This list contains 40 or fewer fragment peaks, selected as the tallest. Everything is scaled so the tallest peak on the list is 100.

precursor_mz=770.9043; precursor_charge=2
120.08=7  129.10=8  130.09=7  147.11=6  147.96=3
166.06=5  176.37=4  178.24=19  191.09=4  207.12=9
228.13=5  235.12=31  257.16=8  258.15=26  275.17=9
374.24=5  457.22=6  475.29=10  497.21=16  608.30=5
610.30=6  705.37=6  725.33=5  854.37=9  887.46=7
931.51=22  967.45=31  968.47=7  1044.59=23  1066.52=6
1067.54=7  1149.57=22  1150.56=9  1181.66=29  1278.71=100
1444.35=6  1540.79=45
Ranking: {"DFPHIDEIVTVQK": "99%"}
Modified residues: none
Calculated monoisotopic mass: 1539.7933 Da
Organism: Trichoplusia ni
Precursor neutral mass: 1539.794 Da
Stretches of unproven order: D1-F2
Peak assignments:
* 120.08 = Imm-F
* 129.10 = y1-H2O
* 130.09 = y1-NH3
* 147.11 = y1
* 207.12 = internal PH-CO
* 228.13 = internal VQ
* 235.12 = internal PH
* 257.16 = y2-H2O
* 258.15 = y2-NH3
* 275.17 = y2
* 374.24 = y3
* 475.29 = y4
* 497.21 = b4
* 610.30 = b5
* 725.33 = b6
* 854.37 = b7
* 931.51 = y8
* 967.45 = b8
* 1044.59 = y9
* 1066.52 = b9
* 1149.57 = b10-H2O
* 1181.66 = y10
* 1278.71 = y11
* 1540.79 = precursor

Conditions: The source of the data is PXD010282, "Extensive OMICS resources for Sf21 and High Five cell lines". The study covers Spodoptera frugiperda and Trichoplusia ni. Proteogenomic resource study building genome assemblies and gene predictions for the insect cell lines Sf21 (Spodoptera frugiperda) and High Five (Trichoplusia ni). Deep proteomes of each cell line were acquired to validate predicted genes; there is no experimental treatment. Experimental condition: strain: High Five; material: cells; extract: tryptic peptides, high pH reversed-phase prefractionated; method: MaxQuant Andromeda peak list, HCD FTMS. The protease here was trypsin. Multiply charged fragments may be listed at their singly charged m/z, since the data were charge-deconvoluted.